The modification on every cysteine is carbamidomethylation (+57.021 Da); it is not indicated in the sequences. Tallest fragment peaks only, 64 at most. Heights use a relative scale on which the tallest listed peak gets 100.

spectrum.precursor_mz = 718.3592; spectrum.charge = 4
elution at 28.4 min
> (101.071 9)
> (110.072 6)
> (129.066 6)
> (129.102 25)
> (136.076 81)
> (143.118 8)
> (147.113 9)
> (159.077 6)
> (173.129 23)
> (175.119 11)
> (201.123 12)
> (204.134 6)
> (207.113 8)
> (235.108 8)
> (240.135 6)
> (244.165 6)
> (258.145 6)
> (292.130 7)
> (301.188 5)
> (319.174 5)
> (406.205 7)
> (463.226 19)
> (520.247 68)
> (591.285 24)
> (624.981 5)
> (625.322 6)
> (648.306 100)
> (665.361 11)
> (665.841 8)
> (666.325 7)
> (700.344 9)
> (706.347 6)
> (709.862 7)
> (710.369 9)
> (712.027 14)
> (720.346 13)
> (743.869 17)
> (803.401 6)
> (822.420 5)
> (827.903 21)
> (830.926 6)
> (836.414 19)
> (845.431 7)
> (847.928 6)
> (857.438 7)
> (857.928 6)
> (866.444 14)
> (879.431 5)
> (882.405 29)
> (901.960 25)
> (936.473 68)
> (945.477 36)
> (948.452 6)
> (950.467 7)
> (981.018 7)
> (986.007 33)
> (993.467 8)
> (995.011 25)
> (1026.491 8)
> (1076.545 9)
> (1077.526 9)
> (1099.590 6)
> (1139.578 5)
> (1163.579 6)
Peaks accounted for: 175.119: y1, 319.174: y3, 406.205: y4, 463.226: y5, 520.247: y6, 591.285: y7, 648.306: y8, 882.405: y10, 201.123: b2, 258.145: b3, 830.926: b17 2+, 866.444: b18 2+, 901.960: b19 2+, 945.477: b20 2+, 995.011: b21 2+, 1076.545: b22 2+, 803.401: b26 3+, 240.135: b3-H2O, 857.438: b18-H2O 2+, 857.928: b18-NH3 2+, 936.473: b20-H2O 2+, 986.007: b21-H2O 2+, 173.129: a2, 129.066: int. AG, 159.077: int. SA, 207.113: int. YA-CO, 235.108: int. YA, 292.130: int. YAG, 101.071: imm(Q), 110.072: imm(H), 136.076: imm(Y)
Best match: SLGSVQSPSHRGPPVSSAASVYAGAGGSGSR
ID confidence: very strong
Next best: none
PTMs: none
Monoisotopic mass: 2869.4067 Da
Precursor error: +0.3 ppm
Matched intensity: 69%
Backbone bonds with an ion: 15 of 30
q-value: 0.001
Neutral mass: 2869.408 Da
Residues the ladder does not order: S1-L2, S4-S17, G29-S30

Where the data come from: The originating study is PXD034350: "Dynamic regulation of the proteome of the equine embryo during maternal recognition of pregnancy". Species of origin: Equus caballus. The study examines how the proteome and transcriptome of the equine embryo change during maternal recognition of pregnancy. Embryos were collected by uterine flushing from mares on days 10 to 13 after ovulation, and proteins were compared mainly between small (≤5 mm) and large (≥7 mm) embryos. Enzymatic digestion was performed using trypsin. Mass spectrometer: Q Exactive HF. Fragmentation method: HCD.